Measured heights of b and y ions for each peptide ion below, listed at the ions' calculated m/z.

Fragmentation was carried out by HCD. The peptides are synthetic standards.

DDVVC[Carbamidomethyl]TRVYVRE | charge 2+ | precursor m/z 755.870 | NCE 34
148.060=8.0 y1
231.061=100.0 b2
304.162=15.0 y2
330.130=100.0 b3
403.230=11.0 y3
411.235=3.0 y6²⁺
423.692=3.0 b7²⁺
429.198=13.0 b4
461.759=11.0 y7²⁺
473.227=1.0 b8²⁺
541.774=7.0 y8²⁺
566.293=25.0 y4
589.229=2.0 b5
591.308=7.0 y9²⁺
640.843=98.0 y10²⁺
665.362=25.0 y5
682.343=11.0 b11²⁺
698.356=38.0 y11²⁺

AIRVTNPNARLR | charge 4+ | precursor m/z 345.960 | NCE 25
175.119=4.0 y1
185.128=2.0 b2
242.817=17.0 y6³⁺
258.174=3.0 y4²⁺
271.176=2.0 b5²⁺
288.203=2.0 y2
315.196=9.0 y5²⁺
341.230=8.0 b3
363.722=100.0 y6²⁺
399.571=53.0 y10³⁺
420.744=17.0 y7²⁺
437.265=53.0 y11³⁺
440.298=6.0 b4
471.267=11.0 y8²⁺
520.802=3.0 y9²⁺
541.346=11.0 b5
655.389=8.0 b6

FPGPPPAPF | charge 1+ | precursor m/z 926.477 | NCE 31
245.128=12.0 b2
263.139=21.0 y2
302.150=8.0 b3
399.203=16.0 b4
528.282=100.0 y5
625.334=66.0 y6
664.345=33.0 b7
682.356=18.0 y7
779.409=15.0 y8

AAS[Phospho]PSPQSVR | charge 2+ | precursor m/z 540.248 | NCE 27
143.081=11.0 b2
175.119=11.0 y1
274.187=3.0 y2
293.669=16.0 y5²⁺
310.080=51.0 b3
337.185=3.0 y6²⁺
361.219=14.0 y3
385.711=26.0 y7²⁺
469.211=14.0 y8²⁺
489.278=4.0 y4
494.165=3.0 b5
504.729=3.0 y9²⁺
586.331=80.0 y5
673.363=20.0 y6
770.416=100.0 y7
937.414=9.0 y8

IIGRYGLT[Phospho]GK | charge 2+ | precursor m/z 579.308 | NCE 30
147.113=95.0 y1
204.134=86.0 y2
227.175=64.0 b2
440.298=21.0 b4
522.766=22.0 y9²⁺
660.383=21.0 b6
773.467=100.0 b7
1044.524=14.0 y9

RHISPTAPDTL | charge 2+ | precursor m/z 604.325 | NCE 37
132.102=9.0 y1
233.150=30.0 y2
294.167=6.0 b2
296.172=4.0 b5²⁺
346.696=6.0 b6²⁺
348.177=3.0 y3
382.214=3.0 b7²⁺
407.251=13.0 b3
445.229=33.0 y4
488.254=1.0 b9²⁺
494.283=24.0 b4
516.266=6.0 y5
692.384=30.0 b6
714.367=2.0 y7
763.421=100.0 b7
975.501=36.0 b9
1076.548=2.0 b10

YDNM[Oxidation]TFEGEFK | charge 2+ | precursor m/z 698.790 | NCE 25
147.113=17.0 y1
279.098=39.0 b2
294.181=51.0 y2
393.140=26.0 b3
423.224=5.0 y3
480.245=53.0 y4
502.723=7.0 y8²⁺
540.176=27.0 b4
559.745=67.0 y9²⁺
609.288=38.0 y5
617.258=13.0 y10²⁺
641.224=7.0 b5
756.356=65.0 y6
788.292=5.0 b6
857.404=100.0 y7
917.335=5.0 b7
1004.439=32.0 y8
1103.399=9.0 b9
1118.482=49.0 y9
1233.509=43.0 y10
1250.467=4.0 b10

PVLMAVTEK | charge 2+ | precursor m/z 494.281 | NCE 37
147.113=24.0 y1
197.128=89.0 b2
276.155=16.0 y2
310.213=26.0 b3
377.203=77.0 y3
441.253=6.0 b4
476.271=25.0 y4
512.290=11.0 b5
547.309=39.0 y5
611.359=4.0 b6
678.349=51.0 y6
791.433=100.0 y7
890.502=31.0 y8

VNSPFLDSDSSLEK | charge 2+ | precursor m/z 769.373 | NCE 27
147.113=4.0 y1
214.119=41.0 b2
276.155=5.0 y2
301.151=31.0 b3
389.239=3.0 y3
476.271=3.0 y4
545.272=1.0 b5
563.304=9.0 y5
570.775=3.0 y10²⁺
619.301=100.0 y11²⁺
658.356=4.0 b6
662.817=64.0 y12²⁺
678.330=5.0 y6
719.838=4.0 y13²⁺
765.362=23.0 y7
880.389=53.0 y8
993.474=44.0 y9
1140.542=20.0 y10
1237.595=69.0 y11
1324.627=27.0 y12

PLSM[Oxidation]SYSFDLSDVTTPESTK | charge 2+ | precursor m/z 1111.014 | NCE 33
147.113=8.0 y1
211.144=17.0 b2
248.160=3.0 y2
298.176=18.0 b3
335.193=16.0 y3
445.212=9.0 b4
464.235=2.0 y4
532.244=7.0 b5
561.288=100.0 y5
662.336=21.0 y6
695.307=4.0 b6
763.383=24.0 y7
782.339=3.0 b7
862.452=13.0 y8
977.479=10.0 y9
1044.434=4.0 b9
1064.511=19.0 y10
1157.518=3.0 b10
1177.595=13.0 y11
1292.622=13.0 y12
1359.577=3.0 b12
1439.690=8.0 y13
1526.722=10.0 y14

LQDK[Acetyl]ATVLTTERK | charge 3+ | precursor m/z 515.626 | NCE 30
147.113=5.0 y1
242.150=28.0 b2
267.156=4.0 y4²⁺
303.214=10.0 y2
317.680=14.0 y5²⁺
350.187=5.0 b6²⁺
357.177=20.0 b3
374.222=19.0 y6²⁺
423.756=5.0 y7²⁺
432.257=9.0 y3
474.280=7.0 y8²⁺
506.787=3.0 b9²⁺
509.798=15.0 y9²⁺
527.282=8.0 b4
533.304=36.0 y4
594.851=17.0 y10²⁺
598.320=10.0 b5
634.352=100.0 y5
652.364=90.0 y11²⁺
699.367=16.0 b6
716.394=26.0 y12²⁺
747.436=63.0 y6
798.436=10.0 b7
846.504=16.0 y7
911.520=1.0 b8
947.552=18.0 y8
1018.589=16.0 y9

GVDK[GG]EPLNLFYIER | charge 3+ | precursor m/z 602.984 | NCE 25
157.097=16.0 b2
175.119=4.0 y1
272.124=4.0 b3
290.658=4.0 y4²⁺
304.162=22.0 y2
364.192=9.0 y5²⁺
370.682=2.0 b6²⁺
417.246=30.0 y3
420.734=3.0 y6²⁺
427.224=4.0 b7²⁺
477.756=3.0 y7²⁺
484.246=10.0 b8²⁺
514.262=7.0 b4
540.788=18.0 b9²⁺
580.309=100.0 y4
582.824=12.0 y9²⁺
614.322=4.0 b10²⁺
643.305=19.0 b5
647.346=4.0 y10²⁺
695.854=2.0 b11²⁺
727.377=96.0 y5
740.357=2.0 b6
768.414=9.0 y11²⁺
816.917=4.0 b13²⁺
825.928=52.0 y12²⁺
840.461=28.0 y6
853.441=17.0 b7
954.504=36.0 y7
967.484=29.0 b8
1067.588=2.0 y8
1080.568=21.0 b9
1164.641=20.0 y9
1227.637=3.0 b10
1293.684=5.0 y10

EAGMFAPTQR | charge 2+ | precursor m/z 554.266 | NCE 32
175.119=13.0 y1
201.087=10.0 b2
258.108=29.0 b3
286.661=1.0 y5²⁺
303.178=2.0 y2
389.149=4.0 b4
404.225=3.0 y3
501.278=100.0 y4
572.315=85.0 y5
719.383=98.0 y6
850.424=9.0 y7
907.445=34.0 y8
978.483=3.0 y9

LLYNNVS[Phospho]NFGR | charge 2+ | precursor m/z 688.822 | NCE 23
175.119=7.0 y1
227.175=42.0 b2
232.140=16.0 y2
379.209=7.0 y3
390.239=15.0 b3
493.252=6.0 y4
494.206=3.0 y8²⁺
504.282=9.0 b4
575.737=100.0 y9²⁺
618.325=9.0 b5
632.280=38.0 y10²⁺
660.250=44.0 y5
717.393=11.0 b6
759.319=13.0 y6
873.361=21.0 y7
987.404=38.0 y8
1150.468=50.0 y9